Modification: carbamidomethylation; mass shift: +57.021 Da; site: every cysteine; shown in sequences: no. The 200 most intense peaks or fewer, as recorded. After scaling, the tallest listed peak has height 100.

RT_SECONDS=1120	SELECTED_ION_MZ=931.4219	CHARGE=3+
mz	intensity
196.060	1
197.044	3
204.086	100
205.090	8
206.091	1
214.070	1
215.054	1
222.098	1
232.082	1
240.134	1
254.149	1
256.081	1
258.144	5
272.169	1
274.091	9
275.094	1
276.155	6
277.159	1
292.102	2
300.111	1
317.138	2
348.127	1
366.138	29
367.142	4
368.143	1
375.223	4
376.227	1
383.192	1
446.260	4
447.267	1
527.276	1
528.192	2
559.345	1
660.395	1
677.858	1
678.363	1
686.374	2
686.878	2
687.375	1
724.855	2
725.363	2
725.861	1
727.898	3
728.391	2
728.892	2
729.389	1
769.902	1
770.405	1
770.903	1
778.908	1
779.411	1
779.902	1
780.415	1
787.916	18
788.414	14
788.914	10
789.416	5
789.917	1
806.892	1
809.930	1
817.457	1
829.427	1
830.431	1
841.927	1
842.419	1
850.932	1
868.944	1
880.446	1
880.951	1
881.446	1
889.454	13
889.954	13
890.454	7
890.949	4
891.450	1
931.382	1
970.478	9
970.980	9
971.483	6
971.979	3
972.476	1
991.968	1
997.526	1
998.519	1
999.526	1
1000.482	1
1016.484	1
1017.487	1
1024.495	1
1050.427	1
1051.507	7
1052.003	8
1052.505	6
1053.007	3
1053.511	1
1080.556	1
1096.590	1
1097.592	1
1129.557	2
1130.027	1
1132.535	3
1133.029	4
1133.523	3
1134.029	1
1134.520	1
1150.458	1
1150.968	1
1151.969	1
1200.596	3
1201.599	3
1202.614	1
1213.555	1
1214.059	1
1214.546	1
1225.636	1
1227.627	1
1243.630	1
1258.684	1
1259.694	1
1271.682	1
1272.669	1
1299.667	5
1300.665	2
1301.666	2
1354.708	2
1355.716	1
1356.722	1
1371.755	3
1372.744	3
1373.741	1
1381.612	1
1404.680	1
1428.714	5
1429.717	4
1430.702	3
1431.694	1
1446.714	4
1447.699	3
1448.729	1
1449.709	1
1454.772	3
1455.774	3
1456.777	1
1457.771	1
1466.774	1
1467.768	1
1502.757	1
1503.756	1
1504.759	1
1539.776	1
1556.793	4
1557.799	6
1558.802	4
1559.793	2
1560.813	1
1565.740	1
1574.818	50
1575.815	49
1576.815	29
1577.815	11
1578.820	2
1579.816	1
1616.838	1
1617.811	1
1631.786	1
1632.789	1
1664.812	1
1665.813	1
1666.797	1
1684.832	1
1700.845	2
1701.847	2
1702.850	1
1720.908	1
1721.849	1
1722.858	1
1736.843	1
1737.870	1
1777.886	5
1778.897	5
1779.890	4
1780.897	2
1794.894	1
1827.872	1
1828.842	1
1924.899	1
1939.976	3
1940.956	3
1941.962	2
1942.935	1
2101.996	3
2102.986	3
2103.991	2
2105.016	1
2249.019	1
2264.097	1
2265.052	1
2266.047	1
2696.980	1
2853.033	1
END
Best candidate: CRPINATLAVEK with an N-glycan of about 1420 Da, composition not settled, taking the precursor as the M+1 isotope peak, good, 90%
Observed mass: 2791.244 Da
Assigned peaks:
276.155  y(2)
375.223  y(3)
446.260  y(4)
660.395  y(6)
317.138  b(2)
1096.590  b(10)
258.144  y(2)-H2O
300.111  b(2)-NH3
204.086  ox HexNAc
366.138  ox HexHexNAc
528.192  ox Hex2HexNAc
686.374  Y0++
787.916  Y1++
889.454  Y2++
970.478  Y3++
1051.507  Y4++
1132.535  Y5++
1574.818  Y1
1777.886  Y2
2101.996  Y4
205.090  ox HexNAc iso1
206.091  ox HexNAc iso2
277.159  y(2) iso1
367.142  ox HexHexNAc iso1
368.143  ox HexHexNAc iso2
376.227  y(3) iso1
447.267  y(4) iso1
686.878  Y0++ iso1
687.375  Y0++ iso2
788.414  Y1++ iso1
788.914  Y1++ iso2
789.416  Y1++ iso3
889.954  Y2++ iso1
890.454  Y2++ iso2
890.949  Y2++ iso3
970.980  Y3++ iso1
971.483  Y3++ iso2
971.979  Y3++ iso3
1052.003  Y4++ iso1
1052.505  Y4++ iso2
1053.007  Y4++ iso3
1097.592  b(10) iso1
1133.029  Y5++ iso1
1133.523  Y5++ iso2
1134.029  Y5++ iso3
1575.815  Y1 iso1
1576.815  Y1 iso2
1577.815  Y1 iso3
1778.897  Y2 iso1
1779.890  Y2 iso2
1780.897  Y2 iso3
2102.986  Y4 iso1
2103.991  Y4 iso2

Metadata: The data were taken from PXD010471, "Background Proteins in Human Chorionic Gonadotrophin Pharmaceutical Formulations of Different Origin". Material from Homo sapiens was analysed. Digested with trypsin. The measurements used Q Exactive as the mass spectrometer and HCD for fragmentation.